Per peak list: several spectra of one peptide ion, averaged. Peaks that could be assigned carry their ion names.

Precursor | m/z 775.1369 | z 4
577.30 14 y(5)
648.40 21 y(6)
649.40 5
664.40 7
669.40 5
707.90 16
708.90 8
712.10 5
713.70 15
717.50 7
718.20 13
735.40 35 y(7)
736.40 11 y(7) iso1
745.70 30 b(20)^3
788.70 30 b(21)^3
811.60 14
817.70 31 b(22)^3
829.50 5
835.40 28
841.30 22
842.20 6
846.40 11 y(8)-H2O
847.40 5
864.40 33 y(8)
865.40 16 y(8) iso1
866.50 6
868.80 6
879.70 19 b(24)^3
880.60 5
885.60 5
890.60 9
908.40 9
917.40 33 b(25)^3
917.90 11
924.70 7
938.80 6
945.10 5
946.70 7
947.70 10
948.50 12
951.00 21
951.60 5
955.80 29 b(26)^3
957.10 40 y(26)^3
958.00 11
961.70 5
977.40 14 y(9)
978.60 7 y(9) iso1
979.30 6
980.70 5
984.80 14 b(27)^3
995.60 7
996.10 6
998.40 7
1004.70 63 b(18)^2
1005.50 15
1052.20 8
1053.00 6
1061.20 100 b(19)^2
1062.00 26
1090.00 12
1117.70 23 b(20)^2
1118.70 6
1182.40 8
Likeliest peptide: DNPTALFHQLC[Carbamidomethyl]GDRPATLLLESADIDSK (near certain)
Mods: carbamidomethylation on C11
Theoretical neutral mass: 3096.5186 Da
Matched intensity: 58%
Bond coverage: 11 of 27
Source protein: Anthranilate synthase component 1 (trpE, P00895)
Order taken from the database: D1-N2, P3-L18

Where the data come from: The sample analysed here came from Escherichia coli. Peptide fragmentation: CID. Fragment tolerance: 0.5 m/z.